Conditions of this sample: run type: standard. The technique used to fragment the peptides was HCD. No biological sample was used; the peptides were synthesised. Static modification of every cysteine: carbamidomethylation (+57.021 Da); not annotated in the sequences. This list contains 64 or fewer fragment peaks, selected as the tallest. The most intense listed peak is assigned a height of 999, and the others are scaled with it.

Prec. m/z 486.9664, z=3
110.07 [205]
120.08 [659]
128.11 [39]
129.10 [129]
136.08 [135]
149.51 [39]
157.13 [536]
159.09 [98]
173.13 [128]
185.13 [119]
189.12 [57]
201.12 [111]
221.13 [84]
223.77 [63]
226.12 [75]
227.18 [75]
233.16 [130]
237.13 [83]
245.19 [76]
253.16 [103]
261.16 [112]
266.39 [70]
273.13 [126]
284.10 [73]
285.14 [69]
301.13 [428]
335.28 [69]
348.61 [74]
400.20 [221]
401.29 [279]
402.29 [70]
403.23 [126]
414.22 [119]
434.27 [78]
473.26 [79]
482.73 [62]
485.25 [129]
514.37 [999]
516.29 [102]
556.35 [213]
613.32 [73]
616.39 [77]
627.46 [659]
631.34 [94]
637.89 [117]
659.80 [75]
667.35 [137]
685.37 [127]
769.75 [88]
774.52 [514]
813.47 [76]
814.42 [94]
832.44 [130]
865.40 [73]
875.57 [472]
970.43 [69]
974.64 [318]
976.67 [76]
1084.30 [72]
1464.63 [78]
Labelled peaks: 110.07 [Imm-H], 120.08 [Imm-F], 136.08 [Imm-Y], 157.13 [a2], 173.13 [internal VT-CO], 185.13 [b2], 201.12 [internal VT], 227.18 [y2-H2O], 233.16 [internal FL-CO], 237.13 [internal HV], 245.19 [y2], 261.16 [internal FL], 273.13 [internal YH-CO], 301.13 [internal YH], 400.20 [internal YHV], 401.29 [y3], 473.26 [b8 2+], 485.25 [b4], 514.37 [y4], 556.35 [y9 2+], 627.46 [y5], 637.89 [y10 2+], 667.35 [b6-H2O], 685.37 [b6], 774.52 [y6], 814.42 [b7-H2O], 832.44 [b7], 875.57 [y7], 974.64 [y8]
Proposed peptide: ALYHVTFLLRIL (confident, 99%)
Mods: none
Molecular formula: C72H115N17O15
Error: +1.0 ppm
Matched intensity: 75%
Cleavages seen: 9 of 11
Precursor neutral mass: 1457.877 Da
Stretches of unproven order: A1-L2